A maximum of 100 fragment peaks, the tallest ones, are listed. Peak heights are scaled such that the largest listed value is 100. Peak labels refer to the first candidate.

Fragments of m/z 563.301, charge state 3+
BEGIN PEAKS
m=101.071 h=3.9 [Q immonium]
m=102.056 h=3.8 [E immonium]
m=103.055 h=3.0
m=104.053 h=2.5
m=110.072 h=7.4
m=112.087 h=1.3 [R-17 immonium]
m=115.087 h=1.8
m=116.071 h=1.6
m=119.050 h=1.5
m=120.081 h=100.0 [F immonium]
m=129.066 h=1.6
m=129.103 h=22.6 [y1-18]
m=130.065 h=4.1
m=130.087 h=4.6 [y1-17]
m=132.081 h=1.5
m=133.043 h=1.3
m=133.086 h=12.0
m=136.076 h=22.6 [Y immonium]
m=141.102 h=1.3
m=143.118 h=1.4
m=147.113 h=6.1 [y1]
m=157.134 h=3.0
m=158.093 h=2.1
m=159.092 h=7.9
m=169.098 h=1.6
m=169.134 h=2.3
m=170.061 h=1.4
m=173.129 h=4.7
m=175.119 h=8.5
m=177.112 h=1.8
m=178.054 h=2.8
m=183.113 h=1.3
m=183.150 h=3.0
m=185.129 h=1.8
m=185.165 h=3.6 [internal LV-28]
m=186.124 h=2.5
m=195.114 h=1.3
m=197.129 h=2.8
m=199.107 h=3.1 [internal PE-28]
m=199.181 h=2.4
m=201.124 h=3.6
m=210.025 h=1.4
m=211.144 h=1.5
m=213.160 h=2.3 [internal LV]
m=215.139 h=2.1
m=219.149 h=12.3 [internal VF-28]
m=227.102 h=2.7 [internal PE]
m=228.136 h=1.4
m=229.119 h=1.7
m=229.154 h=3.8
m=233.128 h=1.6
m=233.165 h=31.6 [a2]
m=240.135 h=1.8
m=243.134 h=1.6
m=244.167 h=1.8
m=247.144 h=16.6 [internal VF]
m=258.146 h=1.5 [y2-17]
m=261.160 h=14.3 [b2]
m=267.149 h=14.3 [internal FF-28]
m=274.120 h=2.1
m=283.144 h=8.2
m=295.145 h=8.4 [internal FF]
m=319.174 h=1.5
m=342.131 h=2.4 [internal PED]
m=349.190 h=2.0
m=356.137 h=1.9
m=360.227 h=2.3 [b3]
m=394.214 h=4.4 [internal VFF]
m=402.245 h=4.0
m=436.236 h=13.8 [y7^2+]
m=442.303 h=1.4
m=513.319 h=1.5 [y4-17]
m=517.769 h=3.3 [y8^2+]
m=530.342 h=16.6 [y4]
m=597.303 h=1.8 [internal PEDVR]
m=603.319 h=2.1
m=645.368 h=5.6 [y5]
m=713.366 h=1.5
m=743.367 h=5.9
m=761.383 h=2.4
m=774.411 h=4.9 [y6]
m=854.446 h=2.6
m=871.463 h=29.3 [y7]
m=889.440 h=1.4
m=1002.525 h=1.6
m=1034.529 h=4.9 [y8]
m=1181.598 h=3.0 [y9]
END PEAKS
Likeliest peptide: FLVFFYPEDVRQK [0.99]
Mods: none
Molecular formula: C83H118N18O20
Theoretical neutral mass: 1686.8770 Da
Matched intensity: 71%
Residues the ladder does not order: F1-L2, V10-Q12

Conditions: Sample species: Homo sapiens. Conditions of this sample: material: peripheral blood mononuclear cells; treatment: inflammatory stimulation; extract: nuclear proteins; method: Q Exactive LC-MS/MS. Digestion of the proteins employed trypsin. Fragmentation was carried out by HCD.